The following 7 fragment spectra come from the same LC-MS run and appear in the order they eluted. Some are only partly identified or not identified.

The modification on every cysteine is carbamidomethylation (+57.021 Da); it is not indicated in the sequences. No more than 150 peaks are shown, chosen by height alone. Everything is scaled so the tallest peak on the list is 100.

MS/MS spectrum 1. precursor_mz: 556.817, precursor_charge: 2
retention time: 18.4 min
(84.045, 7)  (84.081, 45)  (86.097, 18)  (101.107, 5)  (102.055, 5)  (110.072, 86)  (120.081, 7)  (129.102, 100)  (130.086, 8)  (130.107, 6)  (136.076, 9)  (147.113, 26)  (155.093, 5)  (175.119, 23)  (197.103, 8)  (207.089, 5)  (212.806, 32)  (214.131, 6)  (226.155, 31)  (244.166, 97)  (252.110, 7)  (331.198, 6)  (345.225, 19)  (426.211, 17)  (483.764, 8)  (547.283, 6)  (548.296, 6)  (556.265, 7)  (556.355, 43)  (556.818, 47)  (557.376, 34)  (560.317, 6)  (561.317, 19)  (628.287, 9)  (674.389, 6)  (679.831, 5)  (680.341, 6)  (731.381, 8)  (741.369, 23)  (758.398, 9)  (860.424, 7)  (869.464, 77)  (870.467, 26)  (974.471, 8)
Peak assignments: 147.113 is y1 | 244.166 is y2 | 214.131 is b2 | 426.211 is b4 | 628.287 is b6 | 741.369 is b7 | 869.464 is b8 | 483.764 is b9^2+ | 129.102 is y1-H2O | 130.086 is y1-NH3 | 226.155 is y2-H2O | 197.103 is b2-NH3 | 556.818 is precursor^2+ | 84.081 is K-NH3 immonium | 86.097 is L/I immonium | 101.107 is K immonium | 130.107 is y1-H2O isotope | 870.467 is b8 isotope
Candidates: {"GRPDMALKPK": 0.95}
Share of listed intensity explained: 59%
Neutral mass: 1111.619 Da
Order not shown by the fragments: G1-R2, P3-D4, M5-A6

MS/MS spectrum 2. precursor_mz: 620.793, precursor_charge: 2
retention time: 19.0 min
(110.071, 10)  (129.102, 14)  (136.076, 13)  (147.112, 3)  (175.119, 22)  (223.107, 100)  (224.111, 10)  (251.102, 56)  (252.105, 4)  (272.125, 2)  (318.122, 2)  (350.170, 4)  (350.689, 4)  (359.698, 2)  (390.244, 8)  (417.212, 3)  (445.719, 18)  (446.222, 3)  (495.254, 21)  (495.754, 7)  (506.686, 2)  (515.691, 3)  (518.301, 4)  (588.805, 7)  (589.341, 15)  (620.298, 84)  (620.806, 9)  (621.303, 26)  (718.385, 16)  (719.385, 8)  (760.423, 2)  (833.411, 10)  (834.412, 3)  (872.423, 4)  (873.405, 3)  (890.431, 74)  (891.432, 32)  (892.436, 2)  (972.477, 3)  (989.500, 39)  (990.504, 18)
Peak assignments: none made
Candidates: none found
Neutral mass: 1239.571 Da

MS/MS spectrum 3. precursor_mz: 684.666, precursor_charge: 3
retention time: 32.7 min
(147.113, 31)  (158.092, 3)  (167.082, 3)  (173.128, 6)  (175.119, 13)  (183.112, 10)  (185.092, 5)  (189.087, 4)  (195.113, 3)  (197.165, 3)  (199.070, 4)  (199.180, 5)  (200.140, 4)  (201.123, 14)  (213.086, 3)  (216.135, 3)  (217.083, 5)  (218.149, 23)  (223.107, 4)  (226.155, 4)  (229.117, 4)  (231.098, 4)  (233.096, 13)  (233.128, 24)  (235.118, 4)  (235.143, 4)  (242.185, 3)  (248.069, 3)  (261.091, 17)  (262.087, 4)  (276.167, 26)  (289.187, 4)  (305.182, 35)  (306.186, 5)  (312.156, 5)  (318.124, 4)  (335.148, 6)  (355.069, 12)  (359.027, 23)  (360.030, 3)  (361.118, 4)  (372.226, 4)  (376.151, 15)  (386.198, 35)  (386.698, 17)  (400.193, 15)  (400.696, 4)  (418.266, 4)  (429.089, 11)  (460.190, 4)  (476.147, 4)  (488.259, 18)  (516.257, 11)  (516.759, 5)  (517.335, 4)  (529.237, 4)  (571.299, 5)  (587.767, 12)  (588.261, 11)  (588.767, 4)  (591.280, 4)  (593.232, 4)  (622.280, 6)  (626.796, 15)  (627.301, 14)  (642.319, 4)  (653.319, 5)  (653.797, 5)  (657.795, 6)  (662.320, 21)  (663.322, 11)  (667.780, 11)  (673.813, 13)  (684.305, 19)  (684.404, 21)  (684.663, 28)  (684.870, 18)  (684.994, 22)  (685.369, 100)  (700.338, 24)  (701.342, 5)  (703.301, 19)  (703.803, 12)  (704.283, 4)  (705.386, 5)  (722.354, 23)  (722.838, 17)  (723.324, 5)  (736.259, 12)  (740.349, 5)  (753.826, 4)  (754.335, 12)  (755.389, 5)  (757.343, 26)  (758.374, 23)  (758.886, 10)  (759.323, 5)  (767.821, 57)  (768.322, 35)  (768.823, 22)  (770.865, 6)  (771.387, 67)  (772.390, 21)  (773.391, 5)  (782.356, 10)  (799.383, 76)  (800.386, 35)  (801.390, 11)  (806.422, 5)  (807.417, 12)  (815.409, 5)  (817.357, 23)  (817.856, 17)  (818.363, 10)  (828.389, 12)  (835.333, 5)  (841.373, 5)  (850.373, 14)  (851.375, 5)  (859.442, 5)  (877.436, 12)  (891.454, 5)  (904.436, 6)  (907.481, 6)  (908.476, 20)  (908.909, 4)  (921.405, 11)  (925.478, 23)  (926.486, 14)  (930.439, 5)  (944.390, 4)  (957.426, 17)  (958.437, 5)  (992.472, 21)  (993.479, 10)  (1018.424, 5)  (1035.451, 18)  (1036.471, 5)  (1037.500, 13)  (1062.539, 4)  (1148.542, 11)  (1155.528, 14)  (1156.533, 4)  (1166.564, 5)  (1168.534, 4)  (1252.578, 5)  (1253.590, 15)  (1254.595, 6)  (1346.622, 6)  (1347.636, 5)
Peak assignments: 175.119 is y1 | 335.148 is y2 | 593.232 is y4 | 850.373 is y6 | 921.405 is y7 | 1035.451 is y8 | 1148.542 is y9 | 841.373 is y14^2+ | 242.185 is b2 | 904.436 is b8 | 158.092 is y1-NH3 | 318.124 is y2-NH3 | 1018.424 is y8-NH3 | 1346.622 is y11-NH3 | 673.813 is y11-NH3^2+ | 758.374 is b7-H2O | 930.439 is b16-H2O^2+ | 684.663 is precursor^3+ | 684.994 is precursor^3+ isotope | 851.375 is y6 isotope | 1347.636 is y11-NH3 isotope
Candidates: {"KLEGFNSQLNAKEEECR": 0.90}
Share of listed intensity explained: 11%
Neutral mass: 2050.976 Da
Order not shown by the fragments: K1-L2, G4-Q8, K12-E13

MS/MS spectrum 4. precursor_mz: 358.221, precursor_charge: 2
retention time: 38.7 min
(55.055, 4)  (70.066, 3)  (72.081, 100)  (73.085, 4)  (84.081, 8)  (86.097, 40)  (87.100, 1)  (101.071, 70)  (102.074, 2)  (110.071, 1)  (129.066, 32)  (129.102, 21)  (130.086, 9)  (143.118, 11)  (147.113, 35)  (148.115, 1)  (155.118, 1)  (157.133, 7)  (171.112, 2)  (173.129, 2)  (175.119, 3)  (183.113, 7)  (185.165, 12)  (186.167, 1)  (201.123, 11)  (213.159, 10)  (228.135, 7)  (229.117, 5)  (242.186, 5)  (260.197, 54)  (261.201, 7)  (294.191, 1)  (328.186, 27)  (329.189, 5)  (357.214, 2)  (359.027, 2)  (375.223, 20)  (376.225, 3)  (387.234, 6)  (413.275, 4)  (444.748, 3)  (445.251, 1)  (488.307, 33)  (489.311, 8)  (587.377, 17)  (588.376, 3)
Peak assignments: 147.113 is y1 | 260.197 is y2 | 375.223 is y3 | 488.307 is y4 | 587.377 is y5 | 294.191 is y5^2+ | 129.066 is b2 | 228.135 is b3 | 129.102 is y1-H2O | 130.086 is y1-NH3 | 242.186 is y2-H2O | 357.214 is y3-H2O | 101.071 is a2 | 143.118 is int. AV-CO | 171.112 is int. AV | 185.165 is int. VL-CO | 201.123 is int. LD-CO | 213.159 is int. VL | 229.117 is int. LD | 328.186 is int. VLD | 72.081 is V immonium | 84.081 is K-NH3 immonium | 86.097 is L/I immonium | 73.085 is V immonium isotope | 87.100 is L/I immonium isotope | 102.074 is a2 isotope | 148.115 is y1 isotope | 186.167 is int. VL-CO isotope | 261.201 is y2 isotope | 329.189 is int. VLD isotope | 376.225 is y3 isotope | 489.311 is y4 isotope | 588.376 is y5 isotope
Candidates: {"GAVLDIK": 0.85}
Share of listed intensity explained: 93%
Neutral mass: 714.427 Da
Order not shown by the fragments: G1-A2

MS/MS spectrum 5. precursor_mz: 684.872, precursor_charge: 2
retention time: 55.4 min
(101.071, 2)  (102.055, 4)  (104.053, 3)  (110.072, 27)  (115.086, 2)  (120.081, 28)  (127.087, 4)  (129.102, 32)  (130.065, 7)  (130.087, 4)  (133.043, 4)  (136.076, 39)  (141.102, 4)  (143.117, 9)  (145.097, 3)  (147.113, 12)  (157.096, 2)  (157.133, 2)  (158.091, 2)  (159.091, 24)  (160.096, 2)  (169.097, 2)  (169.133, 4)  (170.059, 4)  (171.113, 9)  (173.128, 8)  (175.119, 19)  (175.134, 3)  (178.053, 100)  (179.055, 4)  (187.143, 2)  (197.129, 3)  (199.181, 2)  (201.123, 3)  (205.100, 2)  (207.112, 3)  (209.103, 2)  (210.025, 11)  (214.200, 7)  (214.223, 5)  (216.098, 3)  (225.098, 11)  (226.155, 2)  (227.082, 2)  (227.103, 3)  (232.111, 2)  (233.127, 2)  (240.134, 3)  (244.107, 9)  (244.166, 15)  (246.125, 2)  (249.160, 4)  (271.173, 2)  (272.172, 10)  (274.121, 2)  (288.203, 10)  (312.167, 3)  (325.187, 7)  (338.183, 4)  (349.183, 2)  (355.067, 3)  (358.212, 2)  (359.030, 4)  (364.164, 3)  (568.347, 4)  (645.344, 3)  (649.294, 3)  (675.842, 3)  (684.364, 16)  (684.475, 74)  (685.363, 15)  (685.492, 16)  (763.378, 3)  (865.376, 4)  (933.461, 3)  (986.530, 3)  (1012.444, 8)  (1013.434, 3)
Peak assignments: none made
Candidates: none found
Neutral mass: 1367.729 Da

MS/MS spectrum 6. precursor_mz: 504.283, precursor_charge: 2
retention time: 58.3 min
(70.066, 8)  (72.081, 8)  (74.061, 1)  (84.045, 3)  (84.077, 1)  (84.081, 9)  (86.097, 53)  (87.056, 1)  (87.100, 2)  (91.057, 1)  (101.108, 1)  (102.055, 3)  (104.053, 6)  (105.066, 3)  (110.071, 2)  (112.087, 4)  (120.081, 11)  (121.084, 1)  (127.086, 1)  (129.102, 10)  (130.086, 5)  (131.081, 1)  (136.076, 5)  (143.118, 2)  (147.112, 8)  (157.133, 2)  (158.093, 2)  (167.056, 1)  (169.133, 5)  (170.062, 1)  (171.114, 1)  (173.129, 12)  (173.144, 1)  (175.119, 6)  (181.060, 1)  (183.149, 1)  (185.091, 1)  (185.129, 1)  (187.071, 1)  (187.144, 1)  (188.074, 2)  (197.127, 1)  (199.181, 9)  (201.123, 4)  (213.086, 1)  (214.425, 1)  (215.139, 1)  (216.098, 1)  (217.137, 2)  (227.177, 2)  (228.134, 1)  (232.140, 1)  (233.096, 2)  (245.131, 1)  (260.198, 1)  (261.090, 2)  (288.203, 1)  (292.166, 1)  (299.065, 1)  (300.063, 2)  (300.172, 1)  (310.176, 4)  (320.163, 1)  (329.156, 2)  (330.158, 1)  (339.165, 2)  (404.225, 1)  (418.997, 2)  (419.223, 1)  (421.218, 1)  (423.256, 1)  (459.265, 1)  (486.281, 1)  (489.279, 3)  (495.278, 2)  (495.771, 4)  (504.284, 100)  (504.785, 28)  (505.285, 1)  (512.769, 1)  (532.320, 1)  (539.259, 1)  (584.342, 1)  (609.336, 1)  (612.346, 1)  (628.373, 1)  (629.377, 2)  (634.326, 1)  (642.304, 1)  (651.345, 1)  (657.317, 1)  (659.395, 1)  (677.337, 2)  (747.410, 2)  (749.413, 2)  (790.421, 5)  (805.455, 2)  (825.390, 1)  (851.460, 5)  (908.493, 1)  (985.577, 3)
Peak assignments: none made
Candidates: unknown
Neutral mass: 1006.551 Da

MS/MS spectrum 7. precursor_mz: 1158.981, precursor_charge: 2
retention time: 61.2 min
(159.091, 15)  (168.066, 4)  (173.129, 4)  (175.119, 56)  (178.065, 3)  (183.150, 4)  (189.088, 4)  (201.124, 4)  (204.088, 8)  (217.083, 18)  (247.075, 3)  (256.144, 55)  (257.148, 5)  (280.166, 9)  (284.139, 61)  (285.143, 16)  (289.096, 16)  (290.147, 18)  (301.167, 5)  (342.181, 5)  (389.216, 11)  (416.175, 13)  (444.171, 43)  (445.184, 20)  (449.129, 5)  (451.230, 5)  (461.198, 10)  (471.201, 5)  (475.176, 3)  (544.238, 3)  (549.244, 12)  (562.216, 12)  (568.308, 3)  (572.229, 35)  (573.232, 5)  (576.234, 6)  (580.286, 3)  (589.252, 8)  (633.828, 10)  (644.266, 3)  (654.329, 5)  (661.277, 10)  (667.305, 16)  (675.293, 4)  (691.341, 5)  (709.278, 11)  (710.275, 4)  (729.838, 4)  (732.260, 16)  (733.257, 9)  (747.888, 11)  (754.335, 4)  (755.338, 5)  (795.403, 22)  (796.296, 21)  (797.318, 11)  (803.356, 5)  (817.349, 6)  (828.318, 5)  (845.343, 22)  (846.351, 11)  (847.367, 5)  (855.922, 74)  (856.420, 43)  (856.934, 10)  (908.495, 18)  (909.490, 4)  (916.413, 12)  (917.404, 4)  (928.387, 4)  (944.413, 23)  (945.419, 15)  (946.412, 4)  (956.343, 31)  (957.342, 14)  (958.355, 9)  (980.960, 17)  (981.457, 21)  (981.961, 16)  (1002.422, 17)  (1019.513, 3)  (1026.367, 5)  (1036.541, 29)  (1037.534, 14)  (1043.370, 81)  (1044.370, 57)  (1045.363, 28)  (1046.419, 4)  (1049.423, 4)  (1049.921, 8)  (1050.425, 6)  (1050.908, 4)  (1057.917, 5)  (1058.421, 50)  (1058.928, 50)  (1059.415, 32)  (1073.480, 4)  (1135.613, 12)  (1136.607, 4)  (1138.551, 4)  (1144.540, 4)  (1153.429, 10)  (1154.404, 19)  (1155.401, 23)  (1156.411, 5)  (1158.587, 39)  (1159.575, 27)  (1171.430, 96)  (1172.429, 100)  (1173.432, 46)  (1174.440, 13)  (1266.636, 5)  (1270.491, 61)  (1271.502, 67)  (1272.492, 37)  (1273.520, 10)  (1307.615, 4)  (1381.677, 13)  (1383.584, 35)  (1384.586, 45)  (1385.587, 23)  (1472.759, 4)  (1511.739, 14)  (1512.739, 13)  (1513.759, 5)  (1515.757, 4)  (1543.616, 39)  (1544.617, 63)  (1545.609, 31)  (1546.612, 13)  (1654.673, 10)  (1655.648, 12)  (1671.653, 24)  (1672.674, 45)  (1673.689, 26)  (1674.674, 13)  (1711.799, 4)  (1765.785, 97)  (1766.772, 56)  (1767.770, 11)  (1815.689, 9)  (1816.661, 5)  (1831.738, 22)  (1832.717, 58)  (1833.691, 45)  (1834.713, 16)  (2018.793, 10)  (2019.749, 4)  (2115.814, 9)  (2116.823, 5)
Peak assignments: none made
Candidates: unassigned
Neutral mass: 2315.947 Da

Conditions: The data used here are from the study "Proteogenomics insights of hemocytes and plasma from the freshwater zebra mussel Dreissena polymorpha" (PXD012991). The sample was obtained from Dreissena polymorpha. The digestion used trypsin. Analysis was carried out on Q Exactive.